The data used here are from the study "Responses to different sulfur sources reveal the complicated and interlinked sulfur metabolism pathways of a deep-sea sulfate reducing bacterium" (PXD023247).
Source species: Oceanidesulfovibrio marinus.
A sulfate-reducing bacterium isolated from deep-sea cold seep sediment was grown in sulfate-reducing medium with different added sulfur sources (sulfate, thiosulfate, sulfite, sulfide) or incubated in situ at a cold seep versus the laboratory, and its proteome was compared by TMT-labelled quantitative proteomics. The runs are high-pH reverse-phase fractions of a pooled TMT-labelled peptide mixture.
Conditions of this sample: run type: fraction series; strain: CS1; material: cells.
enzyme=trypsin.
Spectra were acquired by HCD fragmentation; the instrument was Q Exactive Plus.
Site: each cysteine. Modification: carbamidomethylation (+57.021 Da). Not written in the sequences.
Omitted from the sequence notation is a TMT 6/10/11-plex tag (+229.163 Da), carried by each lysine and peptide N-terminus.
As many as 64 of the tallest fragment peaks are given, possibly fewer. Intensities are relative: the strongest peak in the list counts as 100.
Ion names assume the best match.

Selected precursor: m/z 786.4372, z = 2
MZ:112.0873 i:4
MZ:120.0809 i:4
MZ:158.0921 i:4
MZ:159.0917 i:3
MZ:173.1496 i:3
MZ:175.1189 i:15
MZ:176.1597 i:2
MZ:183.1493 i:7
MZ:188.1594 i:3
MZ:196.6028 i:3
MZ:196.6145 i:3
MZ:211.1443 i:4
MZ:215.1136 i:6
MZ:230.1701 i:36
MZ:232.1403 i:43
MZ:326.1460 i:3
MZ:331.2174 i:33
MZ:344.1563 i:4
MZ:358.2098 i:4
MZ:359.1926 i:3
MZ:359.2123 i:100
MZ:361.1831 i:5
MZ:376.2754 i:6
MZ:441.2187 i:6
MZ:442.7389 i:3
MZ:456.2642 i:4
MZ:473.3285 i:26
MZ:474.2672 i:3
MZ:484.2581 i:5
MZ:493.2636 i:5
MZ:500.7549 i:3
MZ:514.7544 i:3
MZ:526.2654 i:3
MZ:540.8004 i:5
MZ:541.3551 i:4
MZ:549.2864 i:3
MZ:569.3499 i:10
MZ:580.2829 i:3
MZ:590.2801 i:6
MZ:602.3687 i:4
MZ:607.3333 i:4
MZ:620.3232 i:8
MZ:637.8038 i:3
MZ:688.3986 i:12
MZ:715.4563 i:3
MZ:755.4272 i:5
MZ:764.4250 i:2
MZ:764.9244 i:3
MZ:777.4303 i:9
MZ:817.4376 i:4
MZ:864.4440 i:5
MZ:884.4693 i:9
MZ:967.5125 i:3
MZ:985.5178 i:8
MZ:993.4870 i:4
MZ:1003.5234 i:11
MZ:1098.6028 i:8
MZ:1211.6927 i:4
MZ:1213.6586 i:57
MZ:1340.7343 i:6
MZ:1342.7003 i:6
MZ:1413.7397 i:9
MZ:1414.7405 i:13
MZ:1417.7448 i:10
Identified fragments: [(112.09, "immonium R-NH3"), (158.09, "y1-NH3"), (159.09, "immonium W"), (175.12, "y1"), (183.15, "PI-CO internal"), (211.14, "PI internal"), (215.11, "y2-NH3"), (230.17, "cleaved tag"), (232.14, "y2"), (331.22, "a1"), (344.16, "y3-NH3"), (359.21, "b1"), (361.18, "y3"), (456.26, "b2"), (474.27, "y4"), (493.26, "y8-H2O²⁺"), (526.27, "PIWE internal"), (541.36, "a3"), (569.35, "b3"), (607.33, "y10²⁺"), (688.40, "y6"), (755.43, "b4"), (777.43, "prec-H2O²⁺"), (817.44, "y7"), (884.47, "b5"), (967.51, "b6-H2O"), (985.52, "b6"), (1003.52, "y8"), (1098.60, "b7"), (1211.69, "b8"), (1213.66, "y10"), (1340.73, "b9")]
Hits:
1. EPIWETLIEGR - 99%
Modifications: only the fixed ones; Chemical formula: C69[13C]4H115N16[15N]O21; Theoretical neutral mass: 1570.8558 Da; Intensity explained: 72%; Bond coverage: 10 of 10; Protein match: Uncharacterized protein (E8L03_15345, A0ABX6NI07); Protein's organism: Oceanidesulfovibrio marinus; Order not shown by the fragments: none
Further peaks fit a co-eluting peptide: GFDAPFEEGM(+15.99)VFALEPK [z=3] - y1 376.28, y2 473.33, b3 549.29, y3 602.37, b4 620.32, y4 715.46, b6 864.44, b7 993.49